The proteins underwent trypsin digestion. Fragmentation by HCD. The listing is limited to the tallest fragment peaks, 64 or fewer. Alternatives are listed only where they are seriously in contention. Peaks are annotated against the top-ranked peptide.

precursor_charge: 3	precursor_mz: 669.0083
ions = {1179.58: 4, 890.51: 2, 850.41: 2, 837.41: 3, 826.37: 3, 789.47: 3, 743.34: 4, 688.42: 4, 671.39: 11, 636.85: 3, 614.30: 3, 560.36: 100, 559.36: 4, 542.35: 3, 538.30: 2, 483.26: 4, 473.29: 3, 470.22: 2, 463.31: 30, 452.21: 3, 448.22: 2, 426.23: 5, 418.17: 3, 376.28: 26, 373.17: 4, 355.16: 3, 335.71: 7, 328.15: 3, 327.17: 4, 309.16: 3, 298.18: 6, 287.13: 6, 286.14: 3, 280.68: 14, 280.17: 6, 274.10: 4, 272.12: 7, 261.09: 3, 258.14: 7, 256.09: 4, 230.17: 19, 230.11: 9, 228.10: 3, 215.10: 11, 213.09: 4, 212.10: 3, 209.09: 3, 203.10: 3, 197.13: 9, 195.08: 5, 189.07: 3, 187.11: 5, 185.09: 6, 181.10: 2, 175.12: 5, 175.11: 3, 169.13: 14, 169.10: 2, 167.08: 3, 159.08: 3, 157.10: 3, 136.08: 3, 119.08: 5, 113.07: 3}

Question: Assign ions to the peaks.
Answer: 376.28 y1 +K[TMT6plex], 463.31 y2 +S, 560.36 y3 +P, 280.68 y3^2, 688.42 y4 +Q, 789.47 y5 +T, 890.51 y6 +T, 215.10 b2 +VD, 272.12 b3 +G, 373.17 b4 +T, 470.22 b5 +P, 542.35 y3-H2O, 671.39 y4-NH3, 335.71 y4-H2O^2, 355.16 b4-H2O, 452.21 b5-H2O, 837.41 b9-H2O, 187.11 a2, 157.10 internal PS-CO, 159.08 internal GT, 167.08 internal PS-H2O, 169.13 internal PV-CO, 175.11 internal TT-CO, 185.09 internal PS, 189.07 internal GM, 197.13 internal PV, 203.10 internal TT, 212.10 internal TQ-H2O, 230.11 internal TQ, 256.09 internal DGT-H2O, 261.09 internal ME, 274.10 internal DGT, 280.17 internal TPV-H2O, 287.13 internal TQG, 298.18 internal TPV, 309.16 internal TQP-H2O, 327.17 internal TQP, 418.17 internal TQGM, 426.23 internal PVTQ, 483.26 internal PVTQG, 614.30 internal PVTQGM, 230.17 tag ion

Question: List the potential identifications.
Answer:
1. VDGTPVTQGMETTQPSK[TMT6plex] [99%]

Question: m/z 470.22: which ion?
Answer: For m/z 470.22, the assignment is b5: the first 5 residues (VDGTP), charge 1+.

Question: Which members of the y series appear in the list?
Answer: y1, y2, y3, y4, y5 and y6.

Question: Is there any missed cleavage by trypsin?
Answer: Count: 0.

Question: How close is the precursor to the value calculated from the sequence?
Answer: The error is -0.3 ppm, given a calculated m/z of 669.0085.